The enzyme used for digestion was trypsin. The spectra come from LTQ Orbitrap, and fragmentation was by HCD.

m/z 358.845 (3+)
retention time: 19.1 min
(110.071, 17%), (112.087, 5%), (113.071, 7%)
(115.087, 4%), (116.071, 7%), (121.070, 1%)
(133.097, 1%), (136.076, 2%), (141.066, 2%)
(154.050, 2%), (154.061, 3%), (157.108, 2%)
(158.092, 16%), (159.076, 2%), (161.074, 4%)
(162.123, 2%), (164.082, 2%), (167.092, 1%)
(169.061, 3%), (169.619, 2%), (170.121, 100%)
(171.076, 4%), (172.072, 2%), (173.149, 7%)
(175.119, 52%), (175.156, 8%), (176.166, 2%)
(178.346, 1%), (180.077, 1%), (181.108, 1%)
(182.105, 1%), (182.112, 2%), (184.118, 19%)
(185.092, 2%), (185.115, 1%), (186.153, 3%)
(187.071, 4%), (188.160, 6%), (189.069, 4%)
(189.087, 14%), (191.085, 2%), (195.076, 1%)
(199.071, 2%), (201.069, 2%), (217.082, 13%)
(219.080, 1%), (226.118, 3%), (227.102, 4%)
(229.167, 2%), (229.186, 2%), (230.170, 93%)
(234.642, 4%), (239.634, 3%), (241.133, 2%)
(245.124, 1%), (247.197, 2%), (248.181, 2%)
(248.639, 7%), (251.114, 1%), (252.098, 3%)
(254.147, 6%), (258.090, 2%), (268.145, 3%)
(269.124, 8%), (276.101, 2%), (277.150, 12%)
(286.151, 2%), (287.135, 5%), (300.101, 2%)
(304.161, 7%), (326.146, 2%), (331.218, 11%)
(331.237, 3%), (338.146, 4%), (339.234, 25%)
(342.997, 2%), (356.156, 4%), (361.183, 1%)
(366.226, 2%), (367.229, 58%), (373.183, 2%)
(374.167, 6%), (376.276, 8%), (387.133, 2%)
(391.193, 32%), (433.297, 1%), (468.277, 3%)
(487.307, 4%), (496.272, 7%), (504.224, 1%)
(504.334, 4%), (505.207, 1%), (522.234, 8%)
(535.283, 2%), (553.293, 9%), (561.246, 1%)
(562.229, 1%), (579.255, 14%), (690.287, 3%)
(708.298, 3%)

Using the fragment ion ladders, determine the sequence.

In neutral form, the 3+ precursor at m/z 358.845 has a mass of 1073.513 Da.

y-ion series, C-terminus onward, starting at 19.018 (water plus a proton):
y1 175.119: +156.101 = R
y2 304.161: +129.042 = E
y3 391.193: +87.032 = S
y4 522.234: +131.041 = M
y5 579.255: +57.021 = G
y6 708.298: +129.043 = E
Gap from the last y ion to MH+: 366.22 = H with the terminal +229.16

The b series is read from the N-terminus and starts from a proton (1.007):
b1 367.229: +366.222 = H with the terminal +229.16
b2 496.272: +129.043 = E
b3 553.293: +57.021 = G

Calculated mass 1073.513 Da; matched peptide (+229.16)-HEGMSER.

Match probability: 99%
Fragment matches: 110.071 imm(H); 112.087 imm(R-NH3); 157.108 y1-H2O; 158.092 y1-NH3; 159.076 internal EG-CO; 161.074 internal GM-CO; 169.061 internal EG-H2O; 175.119 y1; 184.118 b1 2+; 187.071 internal EG; 189.069 internal GM; 189.087 internal SE-CO; 191.085 internal MS-CO; 199.071 internal SE-H2O; 201.069 internal MS-H2O; 217.082 internal SE; 219.080 internal MS; 230.170 tag ion; 239.634 b2-H2O 2+; 248.639 b2 2+; 258.090 internal GMS-H2O; 268.145 b3-H2O 2+; 276.101 internal GMS; 277.150 b3 2+; 286.151 y2-H2O; 287.135 y2-NH3; 304.161 y2; 339.234 a1; 367.229 b1; 373.183 y3-H2O; 374.167 y3-NH3; 391.193 y3; 468.277 a2; 496.272 b2; 504.224 y4-H2O; 505.207 y4-NH3; 522.234 y4; 535.283 b3-H2O; 553.293 b3; 561.246 y5-H2O; 562.229 y5-NH3; 579.255 y5; 690.287 y6-H2O; 708.298 y6